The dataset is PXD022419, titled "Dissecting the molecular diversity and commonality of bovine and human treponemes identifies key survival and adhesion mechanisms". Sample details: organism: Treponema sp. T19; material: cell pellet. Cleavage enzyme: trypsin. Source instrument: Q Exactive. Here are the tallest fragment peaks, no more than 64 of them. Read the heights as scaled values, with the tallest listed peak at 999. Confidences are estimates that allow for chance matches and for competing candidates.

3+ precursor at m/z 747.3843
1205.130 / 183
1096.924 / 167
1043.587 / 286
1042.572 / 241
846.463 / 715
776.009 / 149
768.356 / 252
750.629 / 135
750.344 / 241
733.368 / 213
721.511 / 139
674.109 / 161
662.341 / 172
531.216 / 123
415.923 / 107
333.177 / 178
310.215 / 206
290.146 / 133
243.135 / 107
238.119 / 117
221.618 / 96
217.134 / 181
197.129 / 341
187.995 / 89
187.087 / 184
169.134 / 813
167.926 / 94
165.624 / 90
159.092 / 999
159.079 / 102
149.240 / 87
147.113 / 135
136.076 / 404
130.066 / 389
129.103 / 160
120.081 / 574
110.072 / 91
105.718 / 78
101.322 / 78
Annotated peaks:
147.113	y1
333.177	y3
662.341	y6
733.368	y7
846.463	y8
1042.572	y10
768.356	b7
129.103	y1-H2O
130.066	y2-NH3++
238.119	b3-H2O
750.344	b7-H2O
169.134	PV-CO internal
197.129	PV internal
243.135	EL internal
310.215	PVL internal
120.081	F immonium
136.076	Y immonium
159.092	W immonium
Call: TPGTYTFWPFPVLASELGEK, 90%
Monoisotopic mass: 2239.1201 Da | Matched intensity: 69% | Bond coverage: 7 of 19 | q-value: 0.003 | Neutral mass: 2239.131 Da